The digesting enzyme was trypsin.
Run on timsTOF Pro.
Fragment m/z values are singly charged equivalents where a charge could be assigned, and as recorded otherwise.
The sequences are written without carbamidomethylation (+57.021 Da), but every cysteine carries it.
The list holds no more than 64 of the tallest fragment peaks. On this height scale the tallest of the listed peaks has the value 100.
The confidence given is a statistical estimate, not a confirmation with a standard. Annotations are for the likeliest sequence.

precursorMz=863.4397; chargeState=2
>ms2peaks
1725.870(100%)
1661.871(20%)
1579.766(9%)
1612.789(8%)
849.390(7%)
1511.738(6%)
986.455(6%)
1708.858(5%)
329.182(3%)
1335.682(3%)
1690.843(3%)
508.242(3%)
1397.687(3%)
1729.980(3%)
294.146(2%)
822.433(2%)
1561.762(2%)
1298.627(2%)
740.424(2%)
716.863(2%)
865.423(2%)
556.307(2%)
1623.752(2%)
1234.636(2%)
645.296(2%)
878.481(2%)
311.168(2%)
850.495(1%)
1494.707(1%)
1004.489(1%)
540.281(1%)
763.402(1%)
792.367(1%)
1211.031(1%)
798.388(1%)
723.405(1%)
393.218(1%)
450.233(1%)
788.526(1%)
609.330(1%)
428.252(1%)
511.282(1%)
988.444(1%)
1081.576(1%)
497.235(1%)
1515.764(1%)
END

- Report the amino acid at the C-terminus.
  K = lysine.

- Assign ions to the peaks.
  y2 = 294.146, y3 = 393.218, y4 = 508.242, y5 = 645.296, y6 = 792.367, y7 = 849.390, y8 = 986.455, y12 = 1298.627, y13 = 1397.687, y14 = 1511.738, y15 = 1612.789, b3 = 329.182, b4 = 428.252, b6 = 556.307, b8 = 740.424, b11 = 1081.576, b14++ = 716.863, b15 = 1579.766, y12-CH4SO = 1234.636, y14-NH3 = 1494.707, y15-NH3++ = 798.388, b3-H2O = 311.168, b7-H2O = 609.330, b8-NH3 = 723.405, b15-CH4SO = 1515.764, b15-H2O = 1561.762, parent = 1725.870

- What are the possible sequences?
  LTNVGAALHGFHDVM[Oxidation]K
Certainty: 99%

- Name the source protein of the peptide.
  Protein phosphatase 1 regulatory subunit 21 (Ppp1r21, Q3TDD9), residues 424 to 439.